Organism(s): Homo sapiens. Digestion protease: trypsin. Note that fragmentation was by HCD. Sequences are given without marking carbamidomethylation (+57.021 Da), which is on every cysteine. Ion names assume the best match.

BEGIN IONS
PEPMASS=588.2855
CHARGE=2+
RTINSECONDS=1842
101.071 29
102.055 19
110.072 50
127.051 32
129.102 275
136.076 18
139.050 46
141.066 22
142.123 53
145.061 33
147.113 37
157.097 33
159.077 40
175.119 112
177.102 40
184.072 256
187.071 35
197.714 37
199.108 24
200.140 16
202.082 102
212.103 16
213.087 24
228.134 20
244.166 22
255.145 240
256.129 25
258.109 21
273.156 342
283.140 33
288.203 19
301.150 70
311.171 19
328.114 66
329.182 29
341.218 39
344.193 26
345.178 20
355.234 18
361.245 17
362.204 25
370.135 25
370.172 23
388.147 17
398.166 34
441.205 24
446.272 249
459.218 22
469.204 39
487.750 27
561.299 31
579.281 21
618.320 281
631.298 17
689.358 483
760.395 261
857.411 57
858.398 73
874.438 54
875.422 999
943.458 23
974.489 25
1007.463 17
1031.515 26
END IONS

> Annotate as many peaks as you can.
[(175.119, "y1+"), (288.203, "y2+"), (446.272, "y4+"), (561.299, "y5+"), (618.320, "y6+"), (689.358, "y7+"), (760.395, "y8+"), (875.422, "y9+"), (974.489, "y10+"), (487.750, "y10++"), (1031.515, "y11+"), (145.061, "b2+"), (202.082, "b3+"), (301.150, "b4+"), (857.411, "y9-H2O+"), (858.398, "y9-NH3+"), (127.051, "b2-H2O+"), (184.072, "b3-H2O+"), (283.140, "b4-H2O+"), (398.166, "b5-H2O+"), (469.204, "b6-H2O+"), (273.156, "a4+"), (579.281, "prec-H2O++"), (129.102, "int. GV-CO"), (141.066, "int. GT-H2O"), (157.097, "int. GV"), (159.077, "int. GT"), (187.071, "int. N[Deamidated]A"), (258.109, "int. N[Deamidated]AA")]

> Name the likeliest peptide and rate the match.
GSGVN[Deamidated]AAGDGTIR
Match probability: 99%

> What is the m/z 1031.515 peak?
m/z 1031.515 is labelled y11+, which refers to the last 11 residues (GVNAAGDGTIR), charge 1+.

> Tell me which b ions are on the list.
b2, b3 and b4.

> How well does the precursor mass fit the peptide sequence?
Referenced to the computed m/z of 588.2862, the error is -1.2 ppm.